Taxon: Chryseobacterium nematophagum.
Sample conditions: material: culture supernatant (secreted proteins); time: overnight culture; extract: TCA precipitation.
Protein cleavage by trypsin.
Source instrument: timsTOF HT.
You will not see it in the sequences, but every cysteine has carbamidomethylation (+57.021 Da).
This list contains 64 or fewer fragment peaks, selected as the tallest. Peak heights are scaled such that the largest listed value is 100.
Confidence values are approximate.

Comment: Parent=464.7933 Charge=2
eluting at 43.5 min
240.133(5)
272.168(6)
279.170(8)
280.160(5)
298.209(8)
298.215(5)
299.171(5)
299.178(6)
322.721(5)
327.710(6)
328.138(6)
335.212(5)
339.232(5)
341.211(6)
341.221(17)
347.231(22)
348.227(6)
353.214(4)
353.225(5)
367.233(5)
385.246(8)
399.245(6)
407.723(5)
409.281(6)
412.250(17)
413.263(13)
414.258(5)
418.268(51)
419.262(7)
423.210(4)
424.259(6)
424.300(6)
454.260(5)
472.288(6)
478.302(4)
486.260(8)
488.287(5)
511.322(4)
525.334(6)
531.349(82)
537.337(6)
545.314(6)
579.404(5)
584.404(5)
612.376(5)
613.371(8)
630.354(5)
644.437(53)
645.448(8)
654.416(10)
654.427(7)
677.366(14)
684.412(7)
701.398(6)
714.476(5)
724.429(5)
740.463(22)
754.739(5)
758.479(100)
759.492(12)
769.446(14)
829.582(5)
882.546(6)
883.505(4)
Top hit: GLNILALSK
Confidence: high, 99%
Chemical formula: C42H77N11O12; Monoisotopic mass: 927.5753 Da; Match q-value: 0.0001; Protein's organism: Chryseobacterium nematophagum; Neutral mass: 927.572 Da
Peak annotations: 347.231 (y(3)); 418.268 (y(4)); 531.349 (y(5)); 644.437 (y(6)); 322.721 (y(6)(2+)); 758.479 (y(7)); 511.322 (b(5)); 740.463 (y(7)-H2O); 298.215 (int. ILA); 341.221 (int. LNI); 385.246 (int. LALS)